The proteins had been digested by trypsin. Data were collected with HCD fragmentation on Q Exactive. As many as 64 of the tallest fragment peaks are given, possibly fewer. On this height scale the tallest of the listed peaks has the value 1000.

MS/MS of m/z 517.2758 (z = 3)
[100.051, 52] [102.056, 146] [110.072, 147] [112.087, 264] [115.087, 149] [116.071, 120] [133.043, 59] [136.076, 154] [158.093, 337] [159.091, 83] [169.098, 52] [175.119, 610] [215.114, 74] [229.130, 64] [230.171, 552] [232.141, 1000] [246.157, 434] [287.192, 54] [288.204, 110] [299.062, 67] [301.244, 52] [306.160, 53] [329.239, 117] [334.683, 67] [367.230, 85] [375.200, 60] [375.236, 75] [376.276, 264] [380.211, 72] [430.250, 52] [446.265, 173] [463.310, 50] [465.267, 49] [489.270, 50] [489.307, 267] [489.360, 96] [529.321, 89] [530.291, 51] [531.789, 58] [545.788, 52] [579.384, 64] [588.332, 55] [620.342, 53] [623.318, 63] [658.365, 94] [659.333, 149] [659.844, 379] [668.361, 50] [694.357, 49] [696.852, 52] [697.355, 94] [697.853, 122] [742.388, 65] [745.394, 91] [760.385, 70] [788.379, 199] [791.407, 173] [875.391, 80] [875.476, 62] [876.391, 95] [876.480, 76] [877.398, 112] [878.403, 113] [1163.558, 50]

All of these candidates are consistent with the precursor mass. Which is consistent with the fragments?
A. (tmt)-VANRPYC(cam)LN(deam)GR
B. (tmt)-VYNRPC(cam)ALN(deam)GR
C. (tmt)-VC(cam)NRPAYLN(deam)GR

(tmt)-VC(cam)NRPAYLN(deam)GR, labeled C. Count of matched b and y ions: 5 for A, 7 for B and 10 for C.

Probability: 0.99
Matched peaks: 112.087 [immonium R-NH3] | 133.043 [immonium C(cam)] | 136.076 [immonium Y] | 158.093 [y1-NH3] | 175.119 [y1] | 215.114 [y2-NH3] | 230.171 [intact tag] | 232.141 [y2] | 301.244 [a1] | 329.239 [b1] | 380.211 [b4++] | 489.270 [b2] | 545.788 [b7++] | 623.318 [y5] | 659.844 [b9++] | 694.357 [y6] | 742.388 [b4-NH3] | 791.407 [y7]